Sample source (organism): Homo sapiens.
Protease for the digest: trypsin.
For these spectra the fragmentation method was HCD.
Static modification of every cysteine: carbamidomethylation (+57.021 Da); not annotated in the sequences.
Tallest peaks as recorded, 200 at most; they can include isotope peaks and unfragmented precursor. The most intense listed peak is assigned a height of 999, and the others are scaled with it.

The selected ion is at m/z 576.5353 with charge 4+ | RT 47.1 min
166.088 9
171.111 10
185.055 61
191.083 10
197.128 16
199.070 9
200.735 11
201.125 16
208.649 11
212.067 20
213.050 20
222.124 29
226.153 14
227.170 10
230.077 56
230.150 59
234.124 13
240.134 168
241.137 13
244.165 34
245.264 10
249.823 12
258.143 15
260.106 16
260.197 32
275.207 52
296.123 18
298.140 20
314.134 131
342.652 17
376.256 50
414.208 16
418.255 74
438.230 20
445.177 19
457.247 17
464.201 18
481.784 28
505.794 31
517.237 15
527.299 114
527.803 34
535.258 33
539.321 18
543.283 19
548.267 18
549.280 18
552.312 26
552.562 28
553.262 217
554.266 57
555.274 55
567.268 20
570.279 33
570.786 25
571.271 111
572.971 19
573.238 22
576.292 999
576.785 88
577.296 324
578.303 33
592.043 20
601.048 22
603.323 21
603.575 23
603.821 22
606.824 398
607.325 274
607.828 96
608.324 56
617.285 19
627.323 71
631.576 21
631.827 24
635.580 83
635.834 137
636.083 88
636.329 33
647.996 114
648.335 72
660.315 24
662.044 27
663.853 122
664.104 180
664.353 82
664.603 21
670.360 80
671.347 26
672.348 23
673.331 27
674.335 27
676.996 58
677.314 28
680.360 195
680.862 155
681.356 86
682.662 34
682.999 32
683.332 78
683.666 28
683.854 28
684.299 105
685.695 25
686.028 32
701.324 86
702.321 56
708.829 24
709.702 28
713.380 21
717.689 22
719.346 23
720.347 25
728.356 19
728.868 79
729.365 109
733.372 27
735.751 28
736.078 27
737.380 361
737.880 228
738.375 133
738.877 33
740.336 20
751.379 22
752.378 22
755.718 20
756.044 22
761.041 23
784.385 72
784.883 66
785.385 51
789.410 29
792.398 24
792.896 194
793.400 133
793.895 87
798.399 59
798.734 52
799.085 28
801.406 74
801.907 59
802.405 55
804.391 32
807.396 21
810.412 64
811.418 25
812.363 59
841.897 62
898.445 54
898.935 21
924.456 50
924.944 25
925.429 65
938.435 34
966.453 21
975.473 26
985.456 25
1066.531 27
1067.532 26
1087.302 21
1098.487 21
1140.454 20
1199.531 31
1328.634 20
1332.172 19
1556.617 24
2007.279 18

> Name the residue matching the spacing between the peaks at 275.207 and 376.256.
The difference is 101.049, which corresponds to threonine (T), residue mass 101.048.

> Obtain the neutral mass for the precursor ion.
The value is 2302.112 Da, the product of (m/z − 1.00728) and 4.

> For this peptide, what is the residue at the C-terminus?
That is lysine (K).

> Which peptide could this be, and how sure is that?
EKPTDMQNFGLRTDMYTKK, 99%

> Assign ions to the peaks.
171.11 (int. GL) | 226.15 (int. KP) | 230.15 (a2) | 240.13 (b2-H2O) | 241.14 (b2-H2O isotope) | 258.14 (b2) | 260.11 (int. MQ) | 275.21 (y2) | 296.12 (int. PTD-H2O) | 314.13 (int. PTD) | 342.65 (b6-H2O²⁺) | 376.26 (y3) | 438.23 (b4-H2O) | 445.18 (int. PTDM) | 464.20 (b8-NH3²⁺) | 539.32 (y4) | 553.26 (b5-H2O) | 554.27 (b5-H2O isotope) | 571.27 (b5) | 573.24 (int. PTDMQ) | 606.82 (y10²⁺) | 607.33 (y10²⁺ isotope) | 607.83 (y10²⁺ 2nd isotope) | 608.32 (y10²⁺ 3rd isotope) | 670.36 (y5) | 671.35 (y11-H2O²⁺) | 680.36 (y11²⁺) | 680.86 (y11²⁺ isotope) | 682.66 (y17³⁺) | 683.00 (y17³⁺ isotope) | 683.33 (y17³⁺ 2nd isotope) | 683.67 (y17³⁺ 3rd isotope) | 684.30 (b6-H2O) | 728.87 (y12-NH3²⁺) | 729.37 (y12-NH3²⁺ isotope) | 737.38 (y12²⁺) | 737.88 (y12²⁺ isotope) | 738.38 (y12²⁺ 2nd isotope) | 738.88 (y12²⁺ 3rd isotope) | 792.40 (y13-H2O²⁺) | 792.90 (y13-NH3²⁺) | 793.40 (y13-NH3²⁺ isotope) | 793.90 (y13-NH3²⁺ 2nd isotope) | 801.41 (y13²⁺) | 801.91 (y13²⁺ isotope) | 802.41 (y13²⁺ 2nd isotope) | 812.36 (b7-H2O) | 924.46 (y15²⁺) | 966.45 (y16-NH3²⁺)

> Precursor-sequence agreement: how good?
The calculated m/z equals 576.5344; accordingly, the error equals +1.5 ppm.

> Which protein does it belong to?
SWI/SNF complex subunit SMARCC2 (SMARCC2, Q8TAQ2), residues 567 to 585.

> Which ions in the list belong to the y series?
y2, y3, y4, y5, y10, y11, y12, y13, y15 and y17.